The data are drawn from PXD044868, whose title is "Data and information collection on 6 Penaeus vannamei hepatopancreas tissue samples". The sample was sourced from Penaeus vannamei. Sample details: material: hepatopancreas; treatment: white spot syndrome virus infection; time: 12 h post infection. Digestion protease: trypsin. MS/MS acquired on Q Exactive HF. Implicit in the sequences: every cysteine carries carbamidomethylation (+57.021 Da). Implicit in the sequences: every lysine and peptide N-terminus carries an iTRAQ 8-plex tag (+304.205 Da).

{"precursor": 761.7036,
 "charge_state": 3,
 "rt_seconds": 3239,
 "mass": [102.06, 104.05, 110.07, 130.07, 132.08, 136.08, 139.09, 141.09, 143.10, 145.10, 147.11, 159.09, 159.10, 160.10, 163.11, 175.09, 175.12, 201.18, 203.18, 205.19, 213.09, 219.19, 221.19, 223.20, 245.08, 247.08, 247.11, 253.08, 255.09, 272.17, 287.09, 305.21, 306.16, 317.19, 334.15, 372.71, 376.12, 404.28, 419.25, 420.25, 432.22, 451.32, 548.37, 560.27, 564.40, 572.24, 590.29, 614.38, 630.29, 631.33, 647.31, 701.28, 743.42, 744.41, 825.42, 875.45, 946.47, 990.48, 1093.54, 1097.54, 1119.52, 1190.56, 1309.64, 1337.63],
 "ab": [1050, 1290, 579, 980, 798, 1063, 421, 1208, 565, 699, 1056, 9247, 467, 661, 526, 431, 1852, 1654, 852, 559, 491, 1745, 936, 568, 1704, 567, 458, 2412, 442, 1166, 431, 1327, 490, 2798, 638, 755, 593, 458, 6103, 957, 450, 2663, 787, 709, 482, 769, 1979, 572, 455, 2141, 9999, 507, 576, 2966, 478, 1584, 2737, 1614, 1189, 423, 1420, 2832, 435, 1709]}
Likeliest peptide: NPDLMDEAFWIGGTDAAR
Estimated probability: 0.99
Mods: only the fixed ones
Formula: C93[13C]7H151N26[15N]O32S
Error: -2.4 ppm
Bond coverage: 13 of 17
Organism: Penaeus vannamei
Order taken from the database: P2-D3, W10-I11, G13-T14
Fragment assignments:
647.31 → y7
159.09 → immonium W
419.25 → b1
744.41 → b4
1190.56 → b8
317.19 → y3
946.47 → y9
631.33 → b3
590.29 → y6
175.12 → y1
1337.63 → b9
245.08 → internal DE
990.48 → b6
875.45 → b5
1119.52 → b7
104.05 → immonium M
1093.54 → y10
102.06 → immonium E
572.24 → internal PDLMD
160.10 → immonium W+i
334.15 → internal FW
376.12 → internal MDE
247.08 → internal MD
701.28 → internal PDLMDE
213.09 → internal PD
306.16 → internal FW-28
159.10 → y3^2
630.29 → y7-17
432.22 → y4
1309.64 → a9